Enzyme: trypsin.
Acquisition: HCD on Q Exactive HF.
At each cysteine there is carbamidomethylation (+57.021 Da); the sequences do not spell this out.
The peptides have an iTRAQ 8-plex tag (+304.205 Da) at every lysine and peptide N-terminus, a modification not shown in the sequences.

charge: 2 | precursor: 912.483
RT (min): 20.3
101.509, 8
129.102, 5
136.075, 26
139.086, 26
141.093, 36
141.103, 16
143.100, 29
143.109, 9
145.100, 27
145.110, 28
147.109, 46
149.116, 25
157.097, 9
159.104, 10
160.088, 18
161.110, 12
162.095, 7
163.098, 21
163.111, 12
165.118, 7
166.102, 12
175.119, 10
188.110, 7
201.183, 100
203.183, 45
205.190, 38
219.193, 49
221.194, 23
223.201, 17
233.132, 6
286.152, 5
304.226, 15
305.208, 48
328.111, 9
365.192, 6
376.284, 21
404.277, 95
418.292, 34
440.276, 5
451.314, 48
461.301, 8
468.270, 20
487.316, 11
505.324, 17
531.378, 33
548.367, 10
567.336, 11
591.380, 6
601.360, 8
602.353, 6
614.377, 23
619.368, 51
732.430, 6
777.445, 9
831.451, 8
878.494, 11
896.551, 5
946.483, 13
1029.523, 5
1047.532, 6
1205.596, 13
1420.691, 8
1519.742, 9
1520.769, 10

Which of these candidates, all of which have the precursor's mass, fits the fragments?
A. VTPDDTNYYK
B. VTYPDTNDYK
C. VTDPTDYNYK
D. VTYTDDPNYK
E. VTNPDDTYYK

VTNPDDTYYK, labeled E.

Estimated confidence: near certain, 99%
Ions assigned: y1 = 451.31 | y2 = 614.38 | y3 = 777.45 | y4 = 878.49 | y7 = 1205.60 | y9 = 1420.69 | b1 = 404.28 | b2 = 505.32 | b3 = 619.37 | b5 = 831.45 | b6 = 946.48 | b7 = 1047.53 | b2-H2O = 487.32 | b3-H2O = 601.36 | b3-NH3 = 602.35 | b7-H2O = 1029.52 | a1 = 376.28 | a3 = 591.38 | int PDD = 328.11 | immonium Y = 136.08